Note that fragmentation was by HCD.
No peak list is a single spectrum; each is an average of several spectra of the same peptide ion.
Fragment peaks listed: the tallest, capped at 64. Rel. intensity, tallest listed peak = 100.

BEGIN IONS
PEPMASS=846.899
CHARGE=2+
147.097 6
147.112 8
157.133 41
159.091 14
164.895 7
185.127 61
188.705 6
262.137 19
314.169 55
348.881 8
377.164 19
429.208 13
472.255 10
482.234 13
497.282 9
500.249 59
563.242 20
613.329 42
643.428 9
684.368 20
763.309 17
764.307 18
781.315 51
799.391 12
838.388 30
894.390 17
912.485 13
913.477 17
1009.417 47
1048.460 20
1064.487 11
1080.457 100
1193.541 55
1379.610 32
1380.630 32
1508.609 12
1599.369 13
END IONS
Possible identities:
1. ALEWLADIW[Oxidation]W[Oxidation]DDK | very strong, 99%
Elemental formula: C80H109N17O24
Intensity explained: 83%
Assigned peaks:
* 147.112 = y1
* 157.133 = a2
* 159.091 = Imm-W
* 185.127 = b2
* 262.137 = y2
* 314.169 = b3
* 377.164 = y3
* 429.208 = int LEW
* 472.255 = a4
* 482.234 = b4-H2O
* 500.249 = b4
* 613.329 = b5
* 684.368 = b6
* 763.309 = y5-H2O
* 781.315 = y5
* 799.391 = b7
* 838.388 = parent-NH3^2
* 894.390 = y6
* 912.485 = b8
* 1009.417 = y7
* 1080.457 = y8
* 1193.541 = y9
* 1379.610 = y10
* 1380.630 = y10 M+1